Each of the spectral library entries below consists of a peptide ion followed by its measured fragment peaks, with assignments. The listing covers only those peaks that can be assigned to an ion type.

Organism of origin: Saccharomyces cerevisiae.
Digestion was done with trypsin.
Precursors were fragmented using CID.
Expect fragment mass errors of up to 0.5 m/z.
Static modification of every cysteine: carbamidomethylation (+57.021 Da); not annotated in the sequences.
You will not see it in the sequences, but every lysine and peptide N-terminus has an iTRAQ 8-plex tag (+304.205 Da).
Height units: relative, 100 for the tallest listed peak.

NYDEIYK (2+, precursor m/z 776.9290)
419.15, 46% b1
451.23, 58% y1
554.26, 7% a2
582.10, 22% b2
614.28, 79% y2
697.11, 100% b3
709.31, 6% y3-H2O
727.31, 31% y3
768.02, 31% precursor-H2O²⁺
826.30, 45% b4
856.38, 83% y4
911.44, 6% a5
939.37, 84% b5
940.46, 7% b5 iso1
971.50, 48% y5
972.67, 6% y5 iso1
1085.42, 7% b6-NH3
1102.40, 57% b6
1134.58, 20% y6
Probability: 99%

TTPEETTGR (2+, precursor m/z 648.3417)
406.14, 20% b1
434.18, 38% y4
563.14, 85% y5
733.59, 100% b4
862.42, 67% b5
890.32, 29% y8
945.36, 20% b6-H2O
1046.45, 23% b7-H2O
Probability: 99%

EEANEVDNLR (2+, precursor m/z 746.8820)
288.08, 5% y2
402.19, 66% y3
517.14, 8% y4
535.25, 6% a2
563.25, 14% b2
616.25, 17% y5 or b3-H2O
737.65, 15% precursor-H2O²⁺
859.49, 11% y7 or b5-H2O
877.33, 33% b5
930.43, 27% y8
976.46, 15% b6
1041.40, 7% y9-H2O
1059.54, 24% y9
1060.37, 5% y9 iso1
1091.49, 100% b7
1205.43, 19% b8
1318.44, 16% b9
1319.61, 9% b9 iso1
Probability: 99%